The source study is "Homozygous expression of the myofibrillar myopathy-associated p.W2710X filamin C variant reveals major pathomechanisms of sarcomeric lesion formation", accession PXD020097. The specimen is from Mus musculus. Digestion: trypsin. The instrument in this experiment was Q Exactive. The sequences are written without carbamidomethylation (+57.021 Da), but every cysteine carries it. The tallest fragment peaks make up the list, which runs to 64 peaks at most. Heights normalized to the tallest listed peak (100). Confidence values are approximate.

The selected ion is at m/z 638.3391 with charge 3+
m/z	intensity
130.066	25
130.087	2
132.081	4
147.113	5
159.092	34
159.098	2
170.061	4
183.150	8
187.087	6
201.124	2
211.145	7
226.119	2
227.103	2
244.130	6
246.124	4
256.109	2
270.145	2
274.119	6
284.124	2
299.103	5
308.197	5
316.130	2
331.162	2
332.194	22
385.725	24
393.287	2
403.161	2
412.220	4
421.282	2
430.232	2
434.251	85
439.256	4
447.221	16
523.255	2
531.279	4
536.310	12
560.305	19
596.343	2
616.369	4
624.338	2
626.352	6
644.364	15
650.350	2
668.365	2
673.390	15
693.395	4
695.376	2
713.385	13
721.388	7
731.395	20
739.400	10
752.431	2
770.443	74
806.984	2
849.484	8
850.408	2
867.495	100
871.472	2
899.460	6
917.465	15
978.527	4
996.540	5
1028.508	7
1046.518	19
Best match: KDSVTLSWEPPLIDGGAK [very high]
Molecular formula: C86H137N21O28 | Precursor error: +0.7 ppm | Explained intensity: 85% | Bond coverage: 14 of 17 | Protein: Titin (Ttn, A2ASS6) | Protein's organism: Mus musculus | Precursor neutral mass: 1911.995 Da | Residues the ladder does not order: K1-D2, G15-A17
Explained peaks:
y9+	867.495
y9++	434.251
y8+	770.443
W immonium	159.092
y8++	385.725
y4+	332.194
b7+	731.395
b9+	1046.518
y6+	560.305
y5+	447.221
y7+	673.390
b6+	644.364
b7-H2O+	713.385
int PPLID	536.310
int PL-CO	183.150
y9-H2O+	849.484
int PL	211.145
b9-H2O+	1028.508
b2+	244.130
int SW	274.119
b6-H2O+	626.352
b8-H2O+	899.460
int PPL	308.197
y1+	147.113
y10+	996.540
b4-H2O+	412.220
b5+	531.279
a6+	616.369
int PLID	439.256
int SW-CO	246.124
y10-H2O+	978.527
b3+	331.162
y1-NH3+	130.087
int SWE	403.161
b4+	430.232
y8-H2O+	752.431
int WE	316.130
b2-H2O+	226.119
int PPLI	421.282
int SW-H2O	256.109
y2-NH3+	201.124
b2-NH3+	227.103